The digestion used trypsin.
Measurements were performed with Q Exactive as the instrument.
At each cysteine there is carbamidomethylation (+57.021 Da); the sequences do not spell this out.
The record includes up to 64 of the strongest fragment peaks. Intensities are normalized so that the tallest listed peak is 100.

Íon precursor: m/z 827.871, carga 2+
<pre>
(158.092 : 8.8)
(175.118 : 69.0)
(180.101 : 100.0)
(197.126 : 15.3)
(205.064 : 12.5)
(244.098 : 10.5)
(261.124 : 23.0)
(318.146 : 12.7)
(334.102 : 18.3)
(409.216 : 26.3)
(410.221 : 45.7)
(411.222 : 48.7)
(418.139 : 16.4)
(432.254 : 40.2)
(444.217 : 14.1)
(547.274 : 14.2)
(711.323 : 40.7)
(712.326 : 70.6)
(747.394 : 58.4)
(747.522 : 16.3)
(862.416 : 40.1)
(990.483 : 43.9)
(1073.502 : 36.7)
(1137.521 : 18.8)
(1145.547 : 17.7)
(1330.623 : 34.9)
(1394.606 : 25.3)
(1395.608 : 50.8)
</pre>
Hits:
  LM(ox)GEAM(ox)QDSIDSAVR - 99%
Modifications: oxidation on M2 and oxidation on M6 | Elemental formula: C65H111N19O27S2 | Matched intensity: 42% | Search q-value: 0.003 | Precursor neutral mass: 1653.727 Da
Assigned peaks:
<pre>
(158.092 : 8.8) [y1-NH3]
(175.118 : 69.0) [y1]
(180.101 : 100.0) [n/a]
(197.126 : 15.3) [b2-CH4SO]
(205.064 : 12.5) [n/a]
(244.098 : 10.5) [n/a]
(261.124 : 23.0) [b2]
(318.146 : 12.7) [b3]
(334.102 : 18.3) [int M(ox)GE]
(409.216 : 26.3) [n/a]
(410.221 : 45.7) [n/a]
(411.222 : 48.7) [n/a]
(418.139 : 16.4) [n/a]
(432.254 : 40.2) [y4]
(444.217 : 14.1) [n/a]
(547.274 : 14.2) [y5]
(711.323 : 40.7) [n/a]
(712.326 : 70.6) [n/a]
(747.394 : 58.4) [y7]
(747.522 : 16.3) [n/a]
(862.416 : 40.1) [y8]
(990.483 : 43.9) [y9]
(1073.502 : 36.7) [n/a]
(1137.521 : 18.8) [y10]
(1145.547 : 17.7) [n/a]
(1330.623 : 34.9) [n/a]
(1394.606 : 25.3) [y13]
(1395.608 : 50.8) [n/a]
</pre>